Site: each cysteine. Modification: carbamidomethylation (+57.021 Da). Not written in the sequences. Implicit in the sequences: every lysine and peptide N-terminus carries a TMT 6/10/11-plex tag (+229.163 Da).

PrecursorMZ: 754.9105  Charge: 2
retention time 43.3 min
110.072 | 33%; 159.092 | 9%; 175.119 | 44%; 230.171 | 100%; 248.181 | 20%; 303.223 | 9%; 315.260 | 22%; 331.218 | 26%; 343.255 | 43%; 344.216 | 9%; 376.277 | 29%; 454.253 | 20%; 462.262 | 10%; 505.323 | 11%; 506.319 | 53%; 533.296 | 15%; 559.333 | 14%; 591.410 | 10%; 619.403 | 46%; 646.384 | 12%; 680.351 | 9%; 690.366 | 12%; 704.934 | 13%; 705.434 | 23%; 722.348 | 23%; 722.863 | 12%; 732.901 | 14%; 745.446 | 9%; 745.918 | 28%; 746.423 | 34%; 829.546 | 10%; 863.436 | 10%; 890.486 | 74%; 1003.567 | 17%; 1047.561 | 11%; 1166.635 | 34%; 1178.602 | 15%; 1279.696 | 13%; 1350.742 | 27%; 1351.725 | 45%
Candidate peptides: {"TMALTWASSGVR": "high"}
Modified residues: only the fixed ones
Mass error: +3.0 ppm
Share of listed intensity explained: 27%
Bond coverage: 6 of 11
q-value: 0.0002
Source protein: Peroxisomal trans-2-enoyl-CoA reductase (Pecr, Q9WVK3)
Neutral mass: 1507.806 Da
Order not shown by the fragments: T5-S9, G10-V11
Labelled peaks:
| m/z | ion |
|---|---|
| 175.119 | y1 |
| 863.436 | y8 |
| 1047.561 | y10 |
| 331.218 | b1 |
| 462.262 | b2 |
| 533.296 | b3 |
| 646.384 | b4 |
| 1178.602 | b9 |
| 303.223 | a1 |
| 159.092 | imm(W) |
| 230.171 | whole tag |
Probable second peptide in the scan: IYIPLPEAHAR, 2+, precursor 754.95. Ions: y4 454.253, b2 506.319, b3 619.403, y6 680.351, y8 890.486, y9 1003.567, y10 1166.635

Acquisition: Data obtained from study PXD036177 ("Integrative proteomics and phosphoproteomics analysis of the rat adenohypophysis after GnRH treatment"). Species of origin: Rattus norvegicus. Experimental condition: material: adenohypophysis; multiplexed conditions: negative control and GnRH (gonadorelin) treated. The enzyme used for digestion was trypsin. MS/MS on Q Exactive HF, fragmentation by HCD.